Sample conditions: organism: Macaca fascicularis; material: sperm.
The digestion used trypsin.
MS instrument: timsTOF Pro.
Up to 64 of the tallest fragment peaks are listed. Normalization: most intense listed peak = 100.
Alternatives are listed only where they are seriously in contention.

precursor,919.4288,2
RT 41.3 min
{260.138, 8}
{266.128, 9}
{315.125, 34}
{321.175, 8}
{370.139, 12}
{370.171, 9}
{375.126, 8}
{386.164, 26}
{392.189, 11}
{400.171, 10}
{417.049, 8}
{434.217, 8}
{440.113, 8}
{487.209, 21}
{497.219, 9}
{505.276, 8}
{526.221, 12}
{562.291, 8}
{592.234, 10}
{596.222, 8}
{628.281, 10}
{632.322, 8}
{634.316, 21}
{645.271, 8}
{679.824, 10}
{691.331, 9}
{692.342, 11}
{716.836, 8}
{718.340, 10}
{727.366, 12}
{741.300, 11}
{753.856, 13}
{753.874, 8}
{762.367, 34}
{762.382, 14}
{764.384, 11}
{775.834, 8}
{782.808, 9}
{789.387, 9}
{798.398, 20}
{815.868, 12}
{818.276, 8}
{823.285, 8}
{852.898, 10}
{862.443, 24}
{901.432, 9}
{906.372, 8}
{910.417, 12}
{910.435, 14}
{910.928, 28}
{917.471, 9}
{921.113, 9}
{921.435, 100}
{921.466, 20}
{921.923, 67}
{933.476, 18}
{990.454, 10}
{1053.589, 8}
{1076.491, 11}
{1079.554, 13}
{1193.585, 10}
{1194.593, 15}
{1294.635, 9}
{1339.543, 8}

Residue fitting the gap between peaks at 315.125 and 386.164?
The observed gap, 71.039, agrees with the residue mass of alanine (A), 71.037.

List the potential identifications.
DQAATGTNFAVQEINMK
Assignment confidence: high
Other contenders: n/a

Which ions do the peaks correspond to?
y2-H2O = 260.138 | b3 = 315.125 | b4 = 386.164 | y3 = 392.189 | b5 = 487.209 | y4 = 505.276 | b6-H2O = 526.221 | y5 = 634.316 | b7 = 645.271 | y13-NH3²⁺ = 718.340 | b8-H2O = 741.300 | y14-NH3²⁺ = 753.856 | y6 = 762.382 | y15-NH3²⁺ = 789.387 | precursor-H2O²⁺ = 910.435 | precursor-NH3²⁺ = 910.928 | b11 = 1076.491 | y9 = 1079.554 | y10 = 1193.585 | y10 iso1 = 1194.593 | y11 = 1294.635